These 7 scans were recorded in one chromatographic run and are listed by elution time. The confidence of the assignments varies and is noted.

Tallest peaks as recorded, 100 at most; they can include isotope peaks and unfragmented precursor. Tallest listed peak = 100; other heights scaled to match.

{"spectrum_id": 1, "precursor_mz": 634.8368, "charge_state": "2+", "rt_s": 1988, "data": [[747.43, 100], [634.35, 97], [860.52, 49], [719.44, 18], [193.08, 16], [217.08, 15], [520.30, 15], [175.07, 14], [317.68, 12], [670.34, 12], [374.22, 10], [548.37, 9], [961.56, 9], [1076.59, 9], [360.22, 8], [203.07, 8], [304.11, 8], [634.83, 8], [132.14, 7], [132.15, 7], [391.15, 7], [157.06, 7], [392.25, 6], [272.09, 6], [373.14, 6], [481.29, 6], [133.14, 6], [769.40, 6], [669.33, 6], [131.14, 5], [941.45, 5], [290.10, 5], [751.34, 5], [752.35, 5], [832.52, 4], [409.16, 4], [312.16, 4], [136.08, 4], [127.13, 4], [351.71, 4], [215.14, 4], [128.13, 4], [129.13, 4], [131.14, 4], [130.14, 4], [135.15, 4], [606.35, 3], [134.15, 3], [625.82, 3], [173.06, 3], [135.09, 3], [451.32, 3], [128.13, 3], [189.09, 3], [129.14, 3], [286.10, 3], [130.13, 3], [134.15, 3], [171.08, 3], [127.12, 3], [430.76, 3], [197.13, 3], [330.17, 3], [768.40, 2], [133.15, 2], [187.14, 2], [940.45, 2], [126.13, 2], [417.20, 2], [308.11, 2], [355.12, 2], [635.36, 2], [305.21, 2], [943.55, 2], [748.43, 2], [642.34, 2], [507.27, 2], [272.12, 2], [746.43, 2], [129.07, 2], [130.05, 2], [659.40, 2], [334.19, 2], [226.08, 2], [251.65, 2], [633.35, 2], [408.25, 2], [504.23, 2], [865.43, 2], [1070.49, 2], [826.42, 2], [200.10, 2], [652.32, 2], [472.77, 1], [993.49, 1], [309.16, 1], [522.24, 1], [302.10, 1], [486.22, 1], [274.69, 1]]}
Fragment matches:
y2 193.08
y3 308.11
y4 409.16
y5 522.24
b1 392.25
b2 520.30
b4 747.43
b5 860.52
b6 961.56
b7 1076.59
y2-H2O 175.07
y3-H2O 290.10
y4-H2O 391.15
y5-H2O 504.23
b6-H2O 943.55
a3 606.35
a4 719.44
a5 832.52
internal IT-CO 187.14
internal TD-CO 189.09
internal IT-H2O 197.13
internal DS 203.07
internal IT 215.14
internal TD 217.08
internal TDS-H2O 286.10
internal TDS 304.11
internal ITD-H2O 312.16
internal ITD 330.17
internal ITDS 417.20
intact tag 305.21
tag reporter 126.13
tag reporter 127.12
tag reporter 127.13
tag reporter 128.13
tag reporter 128.13
tag reporter 129.13
tag reporter 129.14
tag reporter 130.13
tag reporter 130.14
tag reporter 131.14
tag reporter 131.14
tag reporter 132.14
tag reporter 132.15
tag reporter 133.14
tag reporter 133.15
tag reporter 134.15
tag reporter 134.15
tag reporter 135.15
b4 iso1 748.43
Call: [+304.2071]-SQNIITDSS
Conf.: 0.99
Next best: none
Modified residues: a TMTpro tag on the N-terminus; Formula: C46[13C]7H90N12[15N]2O21; Organism: Mus musculus; Precursor neutral mass: 1267.659 Da; Peptide ends: one end was not made by the enzyme

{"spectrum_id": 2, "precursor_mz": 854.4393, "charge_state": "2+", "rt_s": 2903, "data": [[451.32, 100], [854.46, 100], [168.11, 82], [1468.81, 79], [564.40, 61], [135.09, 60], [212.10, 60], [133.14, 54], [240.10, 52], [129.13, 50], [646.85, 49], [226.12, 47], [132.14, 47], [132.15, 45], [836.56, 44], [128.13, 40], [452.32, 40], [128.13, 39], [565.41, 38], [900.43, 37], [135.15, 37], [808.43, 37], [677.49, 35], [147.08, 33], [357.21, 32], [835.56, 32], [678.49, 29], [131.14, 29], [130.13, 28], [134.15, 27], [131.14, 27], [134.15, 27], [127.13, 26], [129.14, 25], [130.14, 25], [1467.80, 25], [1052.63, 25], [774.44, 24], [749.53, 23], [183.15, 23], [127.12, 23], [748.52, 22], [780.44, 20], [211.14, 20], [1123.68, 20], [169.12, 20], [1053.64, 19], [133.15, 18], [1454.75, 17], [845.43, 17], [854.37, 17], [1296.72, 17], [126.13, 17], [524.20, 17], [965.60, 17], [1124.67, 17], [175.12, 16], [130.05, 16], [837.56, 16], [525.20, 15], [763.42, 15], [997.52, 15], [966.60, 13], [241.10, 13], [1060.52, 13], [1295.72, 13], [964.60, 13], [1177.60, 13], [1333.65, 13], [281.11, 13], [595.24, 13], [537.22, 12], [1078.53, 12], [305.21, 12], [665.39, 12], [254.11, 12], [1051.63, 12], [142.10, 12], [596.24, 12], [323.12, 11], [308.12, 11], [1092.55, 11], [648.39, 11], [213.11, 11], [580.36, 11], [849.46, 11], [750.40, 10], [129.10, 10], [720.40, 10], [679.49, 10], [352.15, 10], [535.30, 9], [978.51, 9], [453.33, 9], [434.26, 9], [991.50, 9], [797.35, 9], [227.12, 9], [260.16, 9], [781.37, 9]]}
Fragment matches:
y1 147.08
y2 260.16
y3 357.21
b1 434.26
b2 535.30
b3 648.39
b4 763.42
b6 991.50
b7 1078.53
b8 1177.60
b7-H2O 1060.52
b10-H2O 1333.65
precursor-H2O^2 845.43
intact tag 305.21
tag reporter 126.13
tag reporter 127.12
tag reporter 127.13
tag reporter 128.13
tag reporter 128.13
tag reporter 129.13
tag reporter 129.14
tag reporter 130.13
tag reporter 130.14
tag reporter 131.14
tag reporter 131.14
tag reporter 132.14
tag reporter 132.15
tag reporter 133.14
tag reporter 133.15
tag reporter 134.15
tag reporter 134.15
tag reporter 135.15
Call: [+304.2071]-ETIDNNSVSSPLQ
Conf.: 0.90
Next best: none
Modified residues: a TMTpro tag on the N-terminus; Formula: C65[13C]7H119N17[15N]2O28; Organism: Mus musculus; Precursor neutral mass: 1706.864 Da; Peptide ends: one end was not made by the enzyme

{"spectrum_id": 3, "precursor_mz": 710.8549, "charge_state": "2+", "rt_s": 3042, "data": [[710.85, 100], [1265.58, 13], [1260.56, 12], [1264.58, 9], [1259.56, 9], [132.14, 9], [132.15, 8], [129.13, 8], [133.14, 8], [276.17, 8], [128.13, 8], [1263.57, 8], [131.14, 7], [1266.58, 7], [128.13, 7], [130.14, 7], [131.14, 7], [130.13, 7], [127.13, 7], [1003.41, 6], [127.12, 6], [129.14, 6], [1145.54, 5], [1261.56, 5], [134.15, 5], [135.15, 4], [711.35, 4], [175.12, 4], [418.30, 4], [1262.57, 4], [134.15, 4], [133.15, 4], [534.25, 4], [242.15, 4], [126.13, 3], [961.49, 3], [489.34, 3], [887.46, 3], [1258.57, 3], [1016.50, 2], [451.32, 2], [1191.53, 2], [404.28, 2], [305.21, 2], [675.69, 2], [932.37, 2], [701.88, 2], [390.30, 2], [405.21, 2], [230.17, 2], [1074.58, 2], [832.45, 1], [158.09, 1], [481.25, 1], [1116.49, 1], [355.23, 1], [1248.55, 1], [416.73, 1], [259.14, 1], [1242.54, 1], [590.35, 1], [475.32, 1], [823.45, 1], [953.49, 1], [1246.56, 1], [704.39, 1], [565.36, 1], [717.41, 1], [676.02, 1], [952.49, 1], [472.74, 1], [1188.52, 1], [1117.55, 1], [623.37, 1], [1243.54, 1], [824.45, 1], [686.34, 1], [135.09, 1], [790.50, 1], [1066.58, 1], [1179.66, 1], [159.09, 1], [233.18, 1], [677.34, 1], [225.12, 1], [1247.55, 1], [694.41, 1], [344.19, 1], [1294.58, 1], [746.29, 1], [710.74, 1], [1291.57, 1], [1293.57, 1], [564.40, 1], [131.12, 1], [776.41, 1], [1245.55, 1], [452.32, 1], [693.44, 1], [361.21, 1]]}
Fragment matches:
y1 175.12
y2 276.17
y3 405.21
y4 534.25
y6 746.29
y7 932.37
y8 1003.41
b1 418.30
b2 489.34
b5 887.46
b6 1016.50
b7 1145.54
y1-NH3 158.09
y2-NH3 259.14
a1 390.30
a7 1117.55
precursor^2 710.85
Imm-W 159.09
intact tag 305.21
tag reporter 126.13
tag reporter 127.12
tag reporter 127.13
tag reporter 128.13
tag reporter 128.13
tag reporter 129.13
tag reporter 129.14
tag reporter 130.13
tag reporter 130.14
tag reporter 131.14
tag reporter 131.14
tag reporter 132.14
tag reporter 132.15
tag reporter 133.14
tag reporter 133.15
tag reporter 134.15
tag reporter 134.15
tag reporter 135.15
precursor^2 iso1 711.35
Call: [+304.2071]-IAWDD[-18.0106]EETR
Conf.: 0.80
Next best: [+304.2071]-IAWD[-18.0106]DEETR (prob. 0.10)
These differ only in where the modification sits.
Organism: Mus musculus; Precursor neutral mass: 1419.695 Da

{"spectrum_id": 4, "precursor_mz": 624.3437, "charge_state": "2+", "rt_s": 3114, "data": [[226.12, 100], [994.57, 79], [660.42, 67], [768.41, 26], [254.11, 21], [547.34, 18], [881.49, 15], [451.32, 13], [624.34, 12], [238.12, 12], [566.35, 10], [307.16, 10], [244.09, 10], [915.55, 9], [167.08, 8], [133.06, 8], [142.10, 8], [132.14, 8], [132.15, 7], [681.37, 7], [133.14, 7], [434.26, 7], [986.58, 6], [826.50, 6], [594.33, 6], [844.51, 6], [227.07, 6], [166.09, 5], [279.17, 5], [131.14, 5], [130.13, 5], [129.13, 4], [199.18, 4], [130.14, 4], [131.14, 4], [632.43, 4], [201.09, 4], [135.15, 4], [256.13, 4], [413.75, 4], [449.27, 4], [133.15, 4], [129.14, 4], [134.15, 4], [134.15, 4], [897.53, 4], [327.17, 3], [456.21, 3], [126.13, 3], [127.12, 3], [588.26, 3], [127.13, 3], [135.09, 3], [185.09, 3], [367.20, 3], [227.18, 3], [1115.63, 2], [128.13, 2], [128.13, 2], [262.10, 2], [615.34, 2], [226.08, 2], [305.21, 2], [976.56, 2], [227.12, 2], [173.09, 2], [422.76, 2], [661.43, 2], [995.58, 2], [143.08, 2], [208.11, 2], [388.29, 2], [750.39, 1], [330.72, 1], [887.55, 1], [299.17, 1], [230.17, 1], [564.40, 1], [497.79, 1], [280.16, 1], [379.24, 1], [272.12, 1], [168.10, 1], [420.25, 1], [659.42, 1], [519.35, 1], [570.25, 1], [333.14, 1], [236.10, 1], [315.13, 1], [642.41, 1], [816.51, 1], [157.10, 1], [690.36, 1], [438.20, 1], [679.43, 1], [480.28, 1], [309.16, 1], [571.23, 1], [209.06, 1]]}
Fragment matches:
y2 262.10
y3 333.14
y6 588.26
b1 434.26
b2 547.34
b3 660.42
b5 844.51
b6 915.55
b7 986.58
b8 1115.63
y2-H2O 244.09
y3-H2O 315.13
y6-H2O 570.25
y6-NH3 571.23
b3-H2O 642.41
b5-H2O 826.50
b6-H2O 897.53
a2 519.35
a3 632.43
a5 816.51
a6 887.55
precursor-H2O^2 615.34
precursor^2 624.34
internal PSA-H2O 238.12
internal AAE-H2O 254.11
internal PSA 256.13
internal AAE 272.12
internal PSAA 327.17
internal PSAAE 456.21
intact tag 305.21
tag reporter 126.13
tag reporter 127.12
tag reporter 127.13
tag reporter 128.13
tag reporter 128.13
tag reporter 129.13
tag reporter 129.14
tag reporter 130.13
tag reporter 130.14
tag reporter 131.14
tag reporter 131.14
tag reporter 132.14
tag reporter 132.15
tag reporter 133.14
tag reporter 133.15
tag reporter 134.15
tag reporter 134.15
tag reporter 135.15
b3 iso1 661.43
Call: [+304.2071]-ELLPSAAEN
Conf.: 0.99
Next best: none
Modified residues: a TMTpro tag on the N-terminus; Formula: C48[13C]7H91N11[15N]2O19; Organism: Mus musculus; Precursor neutral mass: 1246.673 Da; Peptide ends: one end was not made by the enzyme

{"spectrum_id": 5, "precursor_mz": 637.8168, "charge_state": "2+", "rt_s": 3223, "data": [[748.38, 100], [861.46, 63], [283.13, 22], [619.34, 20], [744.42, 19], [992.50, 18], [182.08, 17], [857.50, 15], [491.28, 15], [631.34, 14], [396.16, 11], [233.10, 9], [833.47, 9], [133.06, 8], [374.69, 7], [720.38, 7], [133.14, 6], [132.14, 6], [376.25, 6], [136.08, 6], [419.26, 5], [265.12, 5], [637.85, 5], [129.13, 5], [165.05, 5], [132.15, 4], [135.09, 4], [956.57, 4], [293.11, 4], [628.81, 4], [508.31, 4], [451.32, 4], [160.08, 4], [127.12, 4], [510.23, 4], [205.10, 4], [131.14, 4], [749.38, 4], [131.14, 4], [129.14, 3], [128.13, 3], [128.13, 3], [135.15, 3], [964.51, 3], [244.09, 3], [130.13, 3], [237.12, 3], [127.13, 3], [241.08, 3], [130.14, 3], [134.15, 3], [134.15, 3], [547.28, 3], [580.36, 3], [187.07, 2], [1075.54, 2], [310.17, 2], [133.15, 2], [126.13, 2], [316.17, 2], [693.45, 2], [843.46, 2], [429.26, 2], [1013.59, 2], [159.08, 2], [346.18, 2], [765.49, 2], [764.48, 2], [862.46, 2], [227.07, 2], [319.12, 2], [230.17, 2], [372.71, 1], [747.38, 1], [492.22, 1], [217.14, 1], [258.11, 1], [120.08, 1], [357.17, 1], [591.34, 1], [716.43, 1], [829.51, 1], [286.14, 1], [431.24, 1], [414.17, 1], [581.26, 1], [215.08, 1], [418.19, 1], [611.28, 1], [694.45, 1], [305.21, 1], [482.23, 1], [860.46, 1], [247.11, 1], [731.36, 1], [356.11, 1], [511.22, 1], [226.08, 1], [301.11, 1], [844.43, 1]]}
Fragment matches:
y1 182.08
y2 283.13
y3 414.17
b1 376.25
b2 491.28
b3 619.34
b4 748.38
b5 861.46
b6 992.50
y2-H2O 265.12
y3-H2O 396.16
b4-NH3 731.36
b5-H2O 843.46
b5-NH3 844.43
b7-H2O 1075.54
a3 591.34
a4 720.38
a5 833.47
a6 964.51
precursor-H2O^2 628.81
internal MT-CO 205.10
internal MT-H2O 215.08
internal MT 233.10
internal DQ 244.09
internal QE 258.11
internal LMT 346.18
Imm-Y 136.08
intact tag 305.21
tag reporter 126.13
tag reporter 127.12
tag reporter 127.13
tag reporter 128.13
tag reporter 128.13
tag reporter 129.13
tag reporter 129.14
tag reporter 130.13
tag reporter 130.14
tag reporter 131.14
tag reporter 131.14
tag reporter 132.14
tag reporter 132.15
tag reporter 133.14
tag reporter 133.15
tag reporter 134.15
tag reporter 134.15
tag reporter 135.15
b4 iso1 749.38
b5 iso1 862.46
Call: [+304.2071]-ADQELMTY
Conf.: 0.99
Next best: none
Modified residues: a TMTpro tag on the N-terminus; Formula: C49[13C]7H88N10[15N]2O19S; Organism: Mus musculus; Precursor neutral mass: 1273.619 Da; Peptide ends: one end was not made by the enzyme

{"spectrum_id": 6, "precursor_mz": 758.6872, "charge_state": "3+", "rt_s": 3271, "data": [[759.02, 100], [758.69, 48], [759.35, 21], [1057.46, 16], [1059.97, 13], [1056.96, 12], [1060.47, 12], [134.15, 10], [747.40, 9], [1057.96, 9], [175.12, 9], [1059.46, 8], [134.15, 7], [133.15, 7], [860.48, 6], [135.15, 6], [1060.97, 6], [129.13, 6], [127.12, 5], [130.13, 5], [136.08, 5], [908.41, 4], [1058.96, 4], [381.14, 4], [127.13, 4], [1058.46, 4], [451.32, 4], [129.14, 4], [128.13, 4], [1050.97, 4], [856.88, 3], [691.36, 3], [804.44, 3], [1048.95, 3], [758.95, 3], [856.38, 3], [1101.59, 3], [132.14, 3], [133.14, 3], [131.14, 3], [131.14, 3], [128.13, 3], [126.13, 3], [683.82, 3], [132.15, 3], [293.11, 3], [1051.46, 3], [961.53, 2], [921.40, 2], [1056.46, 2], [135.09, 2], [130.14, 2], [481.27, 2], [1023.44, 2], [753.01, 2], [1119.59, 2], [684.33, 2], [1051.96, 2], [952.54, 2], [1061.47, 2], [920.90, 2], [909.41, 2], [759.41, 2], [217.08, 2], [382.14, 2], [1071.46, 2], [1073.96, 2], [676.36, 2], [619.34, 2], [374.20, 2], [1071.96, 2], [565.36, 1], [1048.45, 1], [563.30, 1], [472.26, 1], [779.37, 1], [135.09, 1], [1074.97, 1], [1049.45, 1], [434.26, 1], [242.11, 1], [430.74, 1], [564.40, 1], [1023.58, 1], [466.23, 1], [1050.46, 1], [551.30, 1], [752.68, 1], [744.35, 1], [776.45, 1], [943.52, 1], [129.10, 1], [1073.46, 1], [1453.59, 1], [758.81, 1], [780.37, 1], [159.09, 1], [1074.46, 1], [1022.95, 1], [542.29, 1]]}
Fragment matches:
y1 175.12
y6 779.37
y7 908.41
y8 1023.44
y16^2 856.38
y17^2 920.90
b1 434.26
b2 563.30
b4 691.36
b5 804.44
y13-NH3 1453.59
a5 776.45
precursor-H2O^3 752.68
precursor-NH3^3 753.01
precursor^3 758.69
Imm-W 159.09
tag reporter 126.13
tag reporter 127.12
tag reporter 127.13
tag reporter 128.13
tag reporter 128.13
tag reporter 129.13
tag reporter 129.14
tag reporter 130.13
tag reporter 130.14
tag reporter 131.14
tag reporter 131.14
tag reporter 132.14
tag reporter 132.15
tag reporter 133.14
tag reporter 133.15
tag reporter 134.15
tag reporter 134.15
tag reporter 135.15
precursor^3 iso1 759.02
precursor^3 iso2 759.35
y6 iso1 780.37
y16^2 iso1 856.88
y7 iso1 909.41
y17^2 iso1 921.40
Call: [+304.2071]-EEAGLPAAGEDETSWTER plus a sodium ion in place of a proton (+21.982 Da), site not determined
Conf.: 0.90
Next best: none
Organism: Mus musculus; Precursor neutral mass: 2273.040 Da

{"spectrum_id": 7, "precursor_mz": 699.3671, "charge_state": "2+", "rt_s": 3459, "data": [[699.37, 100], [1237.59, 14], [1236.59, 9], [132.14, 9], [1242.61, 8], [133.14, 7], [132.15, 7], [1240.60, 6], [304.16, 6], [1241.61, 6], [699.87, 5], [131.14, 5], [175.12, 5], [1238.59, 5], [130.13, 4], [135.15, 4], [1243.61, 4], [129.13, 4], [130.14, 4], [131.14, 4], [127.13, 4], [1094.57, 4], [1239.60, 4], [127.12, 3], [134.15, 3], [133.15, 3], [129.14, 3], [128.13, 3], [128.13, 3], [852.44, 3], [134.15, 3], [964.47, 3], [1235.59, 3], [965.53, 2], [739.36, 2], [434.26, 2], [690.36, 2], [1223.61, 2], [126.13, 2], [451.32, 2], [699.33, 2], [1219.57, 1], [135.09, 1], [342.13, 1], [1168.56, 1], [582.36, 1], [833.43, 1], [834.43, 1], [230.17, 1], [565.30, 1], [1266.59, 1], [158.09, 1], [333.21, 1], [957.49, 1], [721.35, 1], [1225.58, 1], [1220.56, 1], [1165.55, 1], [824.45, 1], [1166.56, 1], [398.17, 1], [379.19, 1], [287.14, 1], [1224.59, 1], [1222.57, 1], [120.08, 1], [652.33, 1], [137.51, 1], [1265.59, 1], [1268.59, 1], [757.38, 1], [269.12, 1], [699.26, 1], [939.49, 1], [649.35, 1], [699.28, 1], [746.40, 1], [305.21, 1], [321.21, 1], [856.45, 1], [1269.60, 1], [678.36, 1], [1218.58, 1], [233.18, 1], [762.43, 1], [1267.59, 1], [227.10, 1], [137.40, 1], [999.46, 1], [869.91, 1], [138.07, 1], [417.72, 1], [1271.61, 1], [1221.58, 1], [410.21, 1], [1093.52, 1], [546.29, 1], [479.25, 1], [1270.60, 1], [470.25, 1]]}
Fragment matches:
y1 175.12
y2 304.16
y4 546.29
y6 746.40
y7 833.43
y8 964.47
b1 434.26
b2 565.30
b3 652.33
b4 739.36
b5 852.44
b6 965.53
b7 1094.57
b8 1223.61
y1-NH3 158.09
y2-NH3 287.14
b4-H2O 721.35
a5 824.45
precursor-H2O^2 690.36
precursor^2 699.37
intact tag 305.21
tag reporter 126.13
tag reporter 127.12
tag reporter 127.13
tag reporter 128.13
tag reporter 128.13
tag reporter 129.13
tag reporter 129.14
tag reporter 130.13
tag reporter 130.14
tag reporter 131.14
tag reporter 131.14
tag reporter 132.14
tag reporter 132.15
tag reporter 133.14
tag reporter 133.15
tag reporter 134.15
tag reporter 134.15
tag reporter 135.15
precursor^2 iso1 699.87
y7 iso1 834.43
Call: [+304.2071]-EMSSILEER
Conf.: 0.99
Next best: none
Modified residues: a TMTpro tag on the N-terminus; Formula: C52[13C]7H101N13[15N]2O21S; Organism: Mus musculus; Precursor neutral mass: 1396.720 Da; Peptide ends: one end was not made by the enzyme

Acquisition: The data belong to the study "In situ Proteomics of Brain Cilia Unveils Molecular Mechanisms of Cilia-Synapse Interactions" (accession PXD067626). Taxon: Mus musculus. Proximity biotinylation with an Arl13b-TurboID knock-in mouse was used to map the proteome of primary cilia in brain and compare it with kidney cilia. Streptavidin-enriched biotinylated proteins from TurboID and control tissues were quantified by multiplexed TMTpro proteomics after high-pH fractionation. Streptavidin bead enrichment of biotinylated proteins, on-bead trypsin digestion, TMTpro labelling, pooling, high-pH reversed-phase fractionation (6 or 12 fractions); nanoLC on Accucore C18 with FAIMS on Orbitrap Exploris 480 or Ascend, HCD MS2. Sample details: extract: streptavidin-enriched biotinylated proteins; fraction: fraction 1. Proteins were proteolysed with trypsin. The peptide ions were fragmented by HCD.